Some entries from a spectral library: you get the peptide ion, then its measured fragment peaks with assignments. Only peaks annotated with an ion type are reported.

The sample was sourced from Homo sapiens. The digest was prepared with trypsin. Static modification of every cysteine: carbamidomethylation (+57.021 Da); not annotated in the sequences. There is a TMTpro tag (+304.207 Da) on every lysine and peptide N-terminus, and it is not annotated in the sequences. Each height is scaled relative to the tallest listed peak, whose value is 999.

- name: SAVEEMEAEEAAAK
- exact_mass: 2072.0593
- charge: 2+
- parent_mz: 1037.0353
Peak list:
305.21 / 421 (whole tag)
392.25 / 449 (b1)
451.32 / 999 (y1)
463.28 / 509 (b2)
522.36 / 233 (y2)
534.36 / 193 (a3)
562.35 / 455 (b3)
593.39 / 246 (y3)
691.39 / 491 (b4)
820.43 / 712 (b5)
951.48 / 332 (b6)
952.48 / 339 (b6 iso1)
1080.52 / 492 (b7)
1151.55 / 252 (b8)
1280.60 / 276 (b9)
1281.60 / 293 (b9 iso1)
Probability correct: 99%

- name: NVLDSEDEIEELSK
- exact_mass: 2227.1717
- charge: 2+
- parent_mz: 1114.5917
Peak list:
305.21 / 364 (whole tag)
419.26 / 977 (b1)
451.32 / 746 (y1)
490.33 / 535 (a2)
518.32 / 659 (b2)
538.35 / 606 (y2)
631.41 / 383 (b3)
651.44 / 216 (y3)
746.44 / 999 (b4)
780.48 / 160 (y4)
909.52 / 260 (y5)
910.52 / 290 (y5 iso1)
962.51 / 169 (b6)
1060.51 / 184 (b7-17)
1077.54 / 525 (b7)
1078.54 / 581 (b7 iso1)
1151.65 / 155 (y7)
1178.59 / 187 (a8)
1206.58 / 626 (b8)
1207.58 / 813 (b8 iso1)
1319.66 / 207 (b9)
1579.75 / 444 (y11-18)
1760.84 / 171 (b13-17)
Probability correct: 99%

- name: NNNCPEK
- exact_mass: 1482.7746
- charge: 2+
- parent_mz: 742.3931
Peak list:
305.21 / 637 (whole tag)
419.26 / 325 (b1)
451.32 / 478 (y1)
533.30 / 197 (b2)
647.34 / 489 (b3)
677.41 / 999 (y3)
779.38 / 487 (a4)
807.37 / 273 (b4)
837.44 / 358 (y4)
1033.47 / 194 (b6)
Probability correct: 98%

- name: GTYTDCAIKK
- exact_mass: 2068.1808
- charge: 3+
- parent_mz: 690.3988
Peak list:
305.21 / 999 (whole tag)
362.23 / 310 (b1)
451.32 / 852 (y1)
463.28 / 372 (b2)
842.42 / 627 (b5)
974.45 / 303 (a6)
1002.45 / 324 (b6)
1073.49 / 359 (b7)
1074.49 / 367 (b7 iso1)
1186.57 / 410 (b8)
Probability correct: 99%